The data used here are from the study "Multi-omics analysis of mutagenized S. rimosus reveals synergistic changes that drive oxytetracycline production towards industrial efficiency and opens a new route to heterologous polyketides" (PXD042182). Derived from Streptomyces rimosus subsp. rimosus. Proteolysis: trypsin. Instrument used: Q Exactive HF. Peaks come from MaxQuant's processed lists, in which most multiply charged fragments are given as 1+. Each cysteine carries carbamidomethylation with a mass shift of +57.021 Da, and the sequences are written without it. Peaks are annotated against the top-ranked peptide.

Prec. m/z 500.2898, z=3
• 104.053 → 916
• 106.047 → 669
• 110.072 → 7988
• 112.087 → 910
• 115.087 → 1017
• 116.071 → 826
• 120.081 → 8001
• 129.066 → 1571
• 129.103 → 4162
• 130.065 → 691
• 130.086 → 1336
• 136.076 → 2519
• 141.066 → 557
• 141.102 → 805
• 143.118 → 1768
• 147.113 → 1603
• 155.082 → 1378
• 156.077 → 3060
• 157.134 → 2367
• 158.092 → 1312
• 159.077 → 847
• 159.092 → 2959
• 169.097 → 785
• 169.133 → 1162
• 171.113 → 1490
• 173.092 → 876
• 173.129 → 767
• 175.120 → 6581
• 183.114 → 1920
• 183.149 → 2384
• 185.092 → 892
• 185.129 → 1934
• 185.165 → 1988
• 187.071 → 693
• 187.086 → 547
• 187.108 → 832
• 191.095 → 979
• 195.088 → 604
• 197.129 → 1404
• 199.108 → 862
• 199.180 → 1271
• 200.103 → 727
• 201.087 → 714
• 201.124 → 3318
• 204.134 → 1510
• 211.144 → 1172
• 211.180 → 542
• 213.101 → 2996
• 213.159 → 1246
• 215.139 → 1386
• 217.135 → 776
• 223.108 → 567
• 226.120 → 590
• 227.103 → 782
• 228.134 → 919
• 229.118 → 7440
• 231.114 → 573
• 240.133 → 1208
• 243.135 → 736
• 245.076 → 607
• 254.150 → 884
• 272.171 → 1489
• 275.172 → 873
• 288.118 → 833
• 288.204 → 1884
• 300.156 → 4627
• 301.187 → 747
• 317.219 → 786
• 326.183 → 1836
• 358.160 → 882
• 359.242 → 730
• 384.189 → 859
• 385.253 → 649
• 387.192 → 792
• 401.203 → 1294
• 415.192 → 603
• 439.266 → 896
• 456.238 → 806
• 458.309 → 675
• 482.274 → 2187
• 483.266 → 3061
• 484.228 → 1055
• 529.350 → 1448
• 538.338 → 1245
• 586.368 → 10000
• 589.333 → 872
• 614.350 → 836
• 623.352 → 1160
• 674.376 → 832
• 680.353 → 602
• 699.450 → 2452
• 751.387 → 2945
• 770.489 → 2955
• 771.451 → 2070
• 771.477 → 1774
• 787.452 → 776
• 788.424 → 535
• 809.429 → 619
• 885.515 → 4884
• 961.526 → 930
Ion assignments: 156.077 [y1], 213.101 [y2], 326.183 [y3], 439.266 [y4], 538.338 [y5], 129.066 [b2], 200.103 [b3], 484.228 [b5], 751.387 [b8], 961.526 [b10], 195.088 [y2-H2O], 456.238 [a5], 110.072 [immonium H], 120.081 [immonium F]
Match: AGAFHPGLPLVLLGH
Probability correct: 0.95
Elemental formula: C72H111N19O16
Error: +1.3 ppm
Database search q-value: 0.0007
Organism: Streptomyces rimosus
Residues the ladder does not order: A1-G2, F4-H5, P6-L8, P9-L10